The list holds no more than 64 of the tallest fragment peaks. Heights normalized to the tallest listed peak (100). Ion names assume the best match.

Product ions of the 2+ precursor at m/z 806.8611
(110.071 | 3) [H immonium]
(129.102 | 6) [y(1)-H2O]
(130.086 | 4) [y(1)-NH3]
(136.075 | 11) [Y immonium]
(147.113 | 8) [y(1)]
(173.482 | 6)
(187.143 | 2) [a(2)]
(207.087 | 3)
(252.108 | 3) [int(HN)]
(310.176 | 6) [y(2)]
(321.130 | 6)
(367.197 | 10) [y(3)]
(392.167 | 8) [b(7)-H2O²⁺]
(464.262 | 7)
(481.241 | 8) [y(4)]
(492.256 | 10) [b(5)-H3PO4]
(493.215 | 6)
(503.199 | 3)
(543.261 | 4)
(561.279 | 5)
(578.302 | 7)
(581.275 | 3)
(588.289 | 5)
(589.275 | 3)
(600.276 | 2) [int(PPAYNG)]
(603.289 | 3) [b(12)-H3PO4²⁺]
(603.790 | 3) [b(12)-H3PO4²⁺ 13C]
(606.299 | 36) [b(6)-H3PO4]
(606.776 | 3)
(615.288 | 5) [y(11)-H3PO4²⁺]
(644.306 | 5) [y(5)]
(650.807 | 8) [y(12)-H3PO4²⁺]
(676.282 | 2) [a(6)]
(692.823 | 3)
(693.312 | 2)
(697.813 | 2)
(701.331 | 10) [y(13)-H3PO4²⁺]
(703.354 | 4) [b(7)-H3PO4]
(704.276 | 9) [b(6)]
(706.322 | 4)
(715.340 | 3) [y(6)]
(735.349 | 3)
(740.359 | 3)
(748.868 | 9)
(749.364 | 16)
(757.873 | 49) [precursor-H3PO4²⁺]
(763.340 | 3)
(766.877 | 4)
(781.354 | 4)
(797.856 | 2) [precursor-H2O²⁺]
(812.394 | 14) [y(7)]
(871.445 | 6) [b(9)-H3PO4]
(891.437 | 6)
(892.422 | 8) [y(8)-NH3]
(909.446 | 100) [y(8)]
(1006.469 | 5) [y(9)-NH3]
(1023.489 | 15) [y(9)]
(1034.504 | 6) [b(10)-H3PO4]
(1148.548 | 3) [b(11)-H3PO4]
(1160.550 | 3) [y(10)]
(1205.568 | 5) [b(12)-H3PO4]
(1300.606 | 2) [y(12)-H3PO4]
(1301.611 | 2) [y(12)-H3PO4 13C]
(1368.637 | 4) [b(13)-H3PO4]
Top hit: ITAS(ph)HNPPAYNGYK, probability 99%
Modified residues: phosphorylation on S4
Monoisotopic mass: 1611.7083 Da
Error: -0.4 ppm
Intensity explained: 77%
Backbone bonds with an ion: 10 of 13
Protein: phosphoglucomutase (alpha-D-glucose-1,6-bisphosphate-dependent) (K1I37_19615, T0BS99)
Species: Alicyclobacillus acidoterrestris
Observed mass: 1611.708 Da
Order taken from the database: I1-S4

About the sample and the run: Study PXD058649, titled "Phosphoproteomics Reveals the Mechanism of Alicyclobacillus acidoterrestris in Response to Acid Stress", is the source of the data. The sample material stems from Alicyclobacillus acidoterrestris. Experimental condition: material: cells; medium: AAM medium. Enzymatic digestion was performed using trypsin. The instrument in this experiment was Q Exactive HF; ions were fragmented by HCD.